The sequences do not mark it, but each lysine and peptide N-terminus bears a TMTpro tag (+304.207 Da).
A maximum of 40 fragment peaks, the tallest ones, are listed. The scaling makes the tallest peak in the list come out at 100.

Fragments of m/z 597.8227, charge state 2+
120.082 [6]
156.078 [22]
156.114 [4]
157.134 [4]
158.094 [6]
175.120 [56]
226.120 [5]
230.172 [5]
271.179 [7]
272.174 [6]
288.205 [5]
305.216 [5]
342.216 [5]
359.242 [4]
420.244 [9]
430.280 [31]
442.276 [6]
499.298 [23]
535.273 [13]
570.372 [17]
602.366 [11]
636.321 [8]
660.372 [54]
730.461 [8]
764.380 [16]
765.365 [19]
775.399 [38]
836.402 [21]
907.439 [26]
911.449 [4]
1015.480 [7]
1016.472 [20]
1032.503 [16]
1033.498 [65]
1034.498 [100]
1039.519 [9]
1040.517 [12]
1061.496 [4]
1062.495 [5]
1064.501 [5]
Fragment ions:
- y(1)+ +R, 175.120
- y(2)+ +I, 288.205
- y(3)+ +A, 359.242
- y(4)+ +A, 430.280
- y(6)+ +TE, 660.372
- y(7)+ +D, 775.399
- b(1)+ +D, 420.244
- b(2)+ +D, 535.273
- b(3)+ +T, 636.321
- b(4)+ +E, 765.365
- b(5)+ +A, 836.402
- b(6)+ +A, 907.439
- y(1)-NH3+, 158.094
- y(2)-NH3+, 271.179
- y(3)-NH3+, 342.216
- tag ion, 305.216
Assignment: DDTEAAIR
Chance of being right: 99%
Cleavages seen: 7 of 7
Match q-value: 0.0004
Protein match: Neurofilament medium polypeptide (Nefm, P08553)
Protein positions: 195-202
Organism: Mus musculus
Measured neutral mass: 1193.631 Da

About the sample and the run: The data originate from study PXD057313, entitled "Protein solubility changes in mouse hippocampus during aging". The sample analysed here came from Mus musculus. Conditions of this sample: run type: fraction series; material: hippocampus; fraction: 7. Enzyme: trypsin. Peptides were fragmented with HCD and the spectra were recorded on Orbitrap Exploris 480.